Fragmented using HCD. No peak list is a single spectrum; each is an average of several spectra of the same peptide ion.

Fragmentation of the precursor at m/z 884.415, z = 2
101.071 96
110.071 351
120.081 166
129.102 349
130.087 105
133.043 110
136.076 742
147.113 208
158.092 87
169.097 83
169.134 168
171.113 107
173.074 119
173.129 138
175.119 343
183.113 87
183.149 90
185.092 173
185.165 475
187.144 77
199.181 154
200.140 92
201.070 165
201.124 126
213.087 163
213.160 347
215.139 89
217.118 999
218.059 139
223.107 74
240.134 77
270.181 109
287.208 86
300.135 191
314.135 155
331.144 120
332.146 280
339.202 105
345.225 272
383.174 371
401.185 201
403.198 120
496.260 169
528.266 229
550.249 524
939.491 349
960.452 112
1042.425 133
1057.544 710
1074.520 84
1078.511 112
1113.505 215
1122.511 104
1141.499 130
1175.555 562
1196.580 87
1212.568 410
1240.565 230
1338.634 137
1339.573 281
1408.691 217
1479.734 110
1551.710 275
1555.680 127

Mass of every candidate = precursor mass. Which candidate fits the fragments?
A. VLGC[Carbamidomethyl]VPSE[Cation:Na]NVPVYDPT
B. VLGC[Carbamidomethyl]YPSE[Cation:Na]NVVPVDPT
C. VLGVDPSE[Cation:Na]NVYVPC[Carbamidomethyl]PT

B: VLGC[Carbamidomethyl]YPSE[Cation:Na]NVVPVDPT. How many b and y ions does each candidate match? 7 for A, 13 for B and 5 for C.

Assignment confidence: very strong, 99%
Annotation: 133.043 is C(cam) immonium; 136.076 is Y immonium; 185.165 is a2; 213.160 is b2; 217.118 is y2; 270.181 is b3; 314.135 is y3-H2O; 331.144 is int. LGC[Carbamidomethyl]; 332.146 is y3; 528.266 is y5; 1042.425 is b9; 1078.511 is y10; 1113.505 is a10; 1141.499 is b10; 1175.555 is y11; 1212.568 is a11; 1240.565 is b11; 1338.634 is y12; 1551.710 is b14; 1555.680 is y14